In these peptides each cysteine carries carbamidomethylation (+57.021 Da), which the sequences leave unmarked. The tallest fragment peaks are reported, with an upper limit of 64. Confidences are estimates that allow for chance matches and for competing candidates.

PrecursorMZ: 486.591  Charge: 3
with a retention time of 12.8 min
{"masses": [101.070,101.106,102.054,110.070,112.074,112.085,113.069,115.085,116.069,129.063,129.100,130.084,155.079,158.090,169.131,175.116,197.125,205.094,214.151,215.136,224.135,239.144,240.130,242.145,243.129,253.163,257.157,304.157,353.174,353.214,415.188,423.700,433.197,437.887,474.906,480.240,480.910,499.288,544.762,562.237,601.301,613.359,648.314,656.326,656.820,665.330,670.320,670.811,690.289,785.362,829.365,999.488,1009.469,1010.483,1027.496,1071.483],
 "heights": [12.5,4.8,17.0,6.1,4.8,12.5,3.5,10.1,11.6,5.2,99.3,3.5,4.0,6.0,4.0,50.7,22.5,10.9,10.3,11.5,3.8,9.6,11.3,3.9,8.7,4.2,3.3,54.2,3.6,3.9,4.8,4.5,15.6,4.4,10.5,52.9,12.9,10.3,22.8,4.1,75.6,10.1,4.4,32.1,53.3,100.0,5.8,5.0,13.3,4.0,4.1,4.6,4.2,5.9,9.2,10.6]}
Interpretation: unidentified
Observed mass: 1456.751 Da

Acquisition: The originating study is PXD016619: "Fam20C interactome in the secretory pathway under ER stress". The sample under study is from Homo sapiens. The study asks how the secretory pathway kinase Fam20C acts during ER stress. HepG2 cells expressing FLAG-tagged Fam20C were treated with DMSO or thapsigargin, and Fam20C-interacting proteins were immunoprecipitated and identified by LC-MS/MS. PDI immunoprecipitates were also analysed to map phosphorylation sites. The sample: strain: HepG2; material: cells; genotype: FLAG-tagged Fam20C overexpression; extract: anti-FLAG immunoprecipitation, in-gel digest. For digestion, trypsin was used. The spectra come from Q Exactive, and fragmentation was by HCD.